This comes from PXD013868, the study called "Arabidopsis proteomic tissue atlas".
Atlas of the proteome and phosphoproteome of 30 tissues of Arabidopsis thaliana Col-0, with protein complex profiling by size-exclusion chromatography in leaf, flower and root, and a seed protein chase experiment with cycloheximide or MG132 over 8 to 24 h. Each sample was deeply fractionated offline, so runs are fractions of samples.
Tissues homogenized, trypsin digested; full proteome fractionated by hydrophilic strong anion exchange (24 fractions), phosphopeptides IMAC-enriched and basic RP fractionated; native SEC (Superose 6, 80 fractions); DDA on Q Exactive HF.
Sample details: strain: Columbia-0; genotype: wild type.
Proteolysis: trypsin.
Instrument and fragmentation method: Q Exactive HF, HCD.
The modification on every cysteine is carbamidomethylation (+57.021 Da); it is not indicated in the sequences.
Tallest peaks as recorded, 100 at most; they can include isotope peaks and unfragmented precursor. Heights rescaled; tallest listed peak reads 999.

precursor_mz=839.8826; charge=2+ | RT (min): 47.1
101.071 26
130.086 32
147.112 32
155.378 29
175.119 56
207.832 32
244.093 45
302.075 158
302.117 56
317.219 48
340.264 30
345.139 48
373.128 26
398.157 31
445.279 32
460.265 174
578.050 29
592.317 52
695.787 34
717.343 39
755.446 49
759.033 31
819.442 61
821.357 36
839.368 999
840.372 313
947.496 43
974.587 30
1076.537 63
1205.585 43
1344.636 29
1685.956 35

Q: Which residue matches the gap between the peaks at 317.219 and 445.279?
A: The gap amounts to 128.060; the matching residue is glutamine (Q) at residue mass 128.059.

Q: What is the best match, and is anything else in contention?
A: ETDQEEQNIM[+15.9949]QGLK
Match confidence: near certain

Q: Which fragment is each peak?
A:
y1 147.112
y3 317.219
y4 445.279
y5 592.317
y7 819.442
y8 947.496
y9 1076.537
y10 1205.585
y1-NH3 130.086
y7-CH4SO 755.446
internal TDQ 345.139
imm Q 101.071